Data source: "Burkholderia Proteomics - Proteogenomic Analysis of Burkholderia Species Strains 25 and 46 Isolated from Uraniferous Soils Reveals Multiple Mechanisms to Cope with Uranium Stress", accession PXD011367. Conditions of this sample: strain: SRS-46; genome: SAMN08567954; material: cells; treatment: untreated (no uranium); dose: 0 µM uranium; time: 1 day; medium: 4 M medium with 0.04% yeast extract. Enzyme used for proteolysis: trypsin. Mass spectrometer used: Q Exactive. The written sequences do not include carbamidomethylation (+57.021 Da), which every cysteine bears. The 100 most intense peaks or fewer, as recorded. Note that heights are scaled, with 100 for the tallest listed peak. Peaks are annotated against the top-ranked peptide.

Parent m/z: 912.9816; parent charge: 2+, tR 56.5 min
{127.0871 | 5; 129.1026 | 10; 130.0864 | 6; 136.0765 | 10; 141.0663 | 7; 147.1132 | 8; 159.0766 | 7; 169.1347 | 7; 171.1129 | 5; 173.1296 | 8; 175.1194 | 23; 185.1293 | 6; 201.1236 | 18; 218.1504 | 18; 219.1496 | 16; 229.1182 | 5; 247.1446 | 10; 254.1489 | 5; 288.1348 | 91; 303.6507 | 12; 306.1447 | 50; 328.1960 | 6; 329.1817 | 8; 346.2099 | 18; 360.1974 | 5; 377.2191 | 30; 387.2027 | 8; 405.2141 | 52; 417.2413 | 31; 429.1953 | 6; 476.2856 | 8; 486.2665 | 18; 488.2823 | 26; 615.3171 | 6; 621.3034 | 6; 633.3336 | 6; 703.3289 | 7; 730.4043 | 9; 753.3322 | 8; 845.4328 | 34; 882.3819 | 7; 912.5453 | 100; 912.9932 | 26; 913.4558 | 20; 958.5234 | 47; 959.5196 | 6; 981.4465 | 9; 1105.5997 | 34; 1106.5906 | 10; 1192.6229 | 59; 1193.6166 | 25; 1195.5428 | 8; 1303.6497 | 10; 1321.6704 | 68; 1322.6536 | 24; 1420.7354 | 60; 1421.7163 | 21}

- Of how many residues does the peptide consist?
  17 residues long.

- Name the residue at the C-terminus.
  Lysine, symbol K.

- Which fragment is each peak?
  m/z 147.1132: y1
m/z 218.1504: y2
m/z 346.2099: y3
m/z 417.2413: y4
m/z 488.2823: y5
m/z 730.4043: y7
m/z 845.4328: y8
m/z 958.5234: y9
m/z 1105.5997: y10
m/z 1192.6229: y11
m/z 1321.6704: y12
m/z 1420.7354: y13
m/z 159.0766: b2
m/z 306.1447: b3
m/z 405.2141: b4
m/z 633.3336: b6
m/z 129.1026: y1-H2O
m/z 130.0864: y1-NH3
m/z 201.1236: y2-NH3
m/z 328.1960: y3-H2O
m/z 329.1817: y3-NH3
m/z 1303.6497: y12-H2O
m/z 141.0663: b2-H2O
m/z 288.1348: b3-H2O
m/z 387.2027: b4-H2O
m/z 486.2665: b5-H2O
m/z 615.3171: b6-H2O
m/z 377.2191: a4
m/z 185.1293: internal-LA
m/z 219.1496: internal-FV-CO
m/z 229.1182: internal-VE
m/z 247.1446: internal-FV
m/z 959.5196: y9 iso1
m/z 1193.6166: y11 iso1

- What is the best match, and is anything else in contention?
  1. GTFVVESFIDELAAQAK: high

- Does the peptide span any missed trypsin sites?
  Count: 0.

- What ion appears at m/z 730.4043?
  The signal at m/z 730.4043 is annotated y7: the last 7 residues (ELAAQAK), charge 1+.